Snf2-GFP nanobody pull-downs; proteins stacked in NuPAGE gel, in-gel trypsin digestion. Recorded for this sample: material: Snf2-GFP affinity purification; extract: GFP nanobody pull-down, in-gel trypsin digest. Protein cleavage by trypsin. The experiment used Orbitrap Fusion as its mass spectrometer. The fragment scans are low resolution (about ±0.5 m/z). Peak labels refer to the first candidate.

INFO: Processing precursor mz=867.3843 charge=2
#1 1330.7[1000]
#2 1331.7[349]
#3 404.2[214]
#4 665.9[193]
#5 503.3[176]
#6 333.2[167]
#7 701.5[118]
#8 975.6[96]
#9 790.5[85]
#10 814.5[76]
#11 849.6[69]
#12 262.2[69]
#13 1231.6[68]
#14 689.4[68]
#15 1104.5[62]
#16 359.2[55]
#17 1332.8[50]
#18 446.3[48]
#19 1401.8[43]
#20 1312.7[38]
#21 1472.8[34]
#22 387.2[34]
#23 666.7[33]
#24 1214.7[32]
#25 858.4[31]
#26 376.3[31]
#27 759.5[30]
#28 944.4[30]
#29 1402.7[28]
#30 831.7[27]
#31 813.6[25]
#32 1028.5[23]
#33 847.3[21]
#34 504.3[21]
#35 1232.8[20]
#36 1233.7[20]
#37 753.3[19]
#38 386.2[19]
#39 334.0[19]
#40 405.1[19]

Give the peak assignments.
446.3: y4+ | 503.3: y5+ | 689.4: y6+ | 790.5: y7+ | 975.6: y9+ | 1104.5: y10+ | 1330.7: y12+ | 665.9: y12++ | 1401.8: y13+ | 701.5: y13++ | 333.2: b3+ | 404.2: b4+ | 759.5: b7+ | 944.4: b9+ | 1231.6: b11+ | 1312.7: y12-H2O+ | 386.2: b4-H2O+ | 387.2: b4-NH3+ | 1028.5: b10-NH3+ | 1214.7: b11-NH3+ | 376.3: a4+ | 858.4: precursor-H2O++ | 405.1: b4+ M+1 | 504.3: y5+ M+1 | 1232.8: b11+ M+1 | 1331.7: y12+ M+1 | 1402.7: y13+ M+1

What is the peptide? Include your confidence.
FNAAPEENATE(cam)GPSDK (strong, 85%)

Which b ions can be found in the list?
b3, b4, b7, b9 and b11.